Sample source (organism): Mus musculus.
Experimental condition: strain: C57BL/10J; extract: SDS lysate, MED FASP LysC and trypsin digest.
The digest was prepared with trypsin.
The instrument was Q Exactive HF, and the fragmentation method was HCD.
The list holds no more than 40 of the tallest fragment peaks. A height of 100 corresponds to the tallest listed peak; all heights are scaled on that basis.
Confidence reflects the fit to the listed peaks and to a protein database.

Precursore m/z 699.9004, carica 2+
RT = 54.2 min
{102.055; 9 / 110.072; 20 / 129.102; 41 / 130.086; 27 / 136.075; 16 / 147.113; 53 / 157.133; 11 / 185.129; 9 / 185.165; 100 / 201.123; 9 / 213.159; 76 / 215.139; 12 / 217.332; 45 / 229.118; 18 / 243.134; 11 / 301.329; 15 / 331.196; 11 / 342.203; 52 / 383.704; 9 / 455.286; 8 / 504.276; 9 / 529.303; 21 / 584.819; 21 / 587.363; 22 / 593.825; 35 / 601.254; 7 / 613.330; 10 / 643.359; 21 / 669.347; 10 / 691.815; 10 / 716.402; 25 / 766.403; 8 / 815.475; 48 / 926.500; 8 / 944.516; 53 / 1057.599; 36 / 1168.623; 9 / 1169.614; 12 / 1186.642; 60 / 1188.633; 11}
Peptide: IVELEVENRGLK
Certainty: 0.99
Mods: none; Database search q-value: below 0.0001; Residues whose order the peaks leave open: N8-L11
Ions assigned:
{102.055; 9 <immonium E> / 110.072; 20 <unassigned> / 129.102; 41 <y1-H2O> / 130.086; 27 <y1-NH3> / 136.075; 16 <unassigned> / 147.113; 53 <y1> / 157.133; 11 <unassigned> / 185.129; 9 <unassigned> / 185.165; 100 <a2> / 201.123; 9 <internal VE-CO> / 213.159; 76 <b2> / 215.139; 12 <internal EL-CO> / 217.332; 45 <unassigned> / 229.118; 18 <internal VE> / 243.134; 11 <internal EL> / 301.329; 15 <unassigned> / 331.196; 11 <unassigned> / 342.203; 52 <b3> / 383.704; 9 <unassigned> / 455.286; 8 <b4> / 504.276; 9 <unassigned> / 529.303; 21 <y9++> / 584.819; 21 <y10-H2O++> / 587.363; 22 <y5> / 593.825; 35 <y10++> / 601.254; 7 <unassigned> / 613.330; 10 <unassigned> / 643.359; 21 <y11++> / 669.347; 10 <unassigned> / 691.815; 10 <unassigned> / 716.402; 25 <y6> / 766.403; 8 <unassigned> / 815.475; 48 <y7> / 926.500; 8 <unassigned> / 944.516; 53 <y8> / 1057.599; 36 <y9> / 1168.623; 9 <y10-H2O> / 1169.614; 12 <y10-NH3> / 1186.642; 60 <y10> / 1188.633; 11 <unassigned>}